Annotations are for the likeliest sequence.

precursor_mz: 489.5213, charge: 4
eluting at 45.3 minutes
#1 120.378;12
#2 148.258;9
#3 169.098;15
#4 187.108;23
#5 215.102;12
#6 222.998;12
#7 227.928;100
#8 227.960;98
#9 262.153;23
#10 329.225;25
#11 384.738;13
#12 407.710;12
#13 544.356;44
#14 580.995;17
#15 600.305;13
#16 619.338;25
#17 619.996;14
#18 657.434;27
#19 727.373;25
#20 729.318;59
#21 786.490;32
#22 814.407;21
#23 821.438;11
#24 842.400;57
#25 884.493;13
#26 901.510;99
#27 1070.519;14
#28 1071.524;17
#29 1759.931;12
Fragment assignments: y4 = 544.356, y5 = 657.434, y5++ = 329.225, y6 = 786.490, y7 = 901.510, y13++ = 821.438, y14+++ = 580.995, y15+++ = 619.338, b2 = 215.102, y6-H2O++ = 384.738, y7-NH3 = 884.493, a2 = 187.108
Suggested sequence: VDVERDNLIDELQRLK
Probability: 90%
Lower-ranked matches: none in contention
Modified residues: none
Share of listed intensity explained: 40%
Bonds covered: 7 of 15
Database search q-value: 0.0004
Neutral mass: 1954.056 Da

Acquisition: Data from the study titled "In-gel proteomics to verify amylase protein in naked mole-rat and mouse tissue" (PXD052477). Species listed for the study: Mus musculus and Heterocephalus glaber. Sample conditions: extract: in-gel tryptic digest. Protease used: trypsin. MS2 spectra: HCD, acquired on Orbitrap Exploris 480.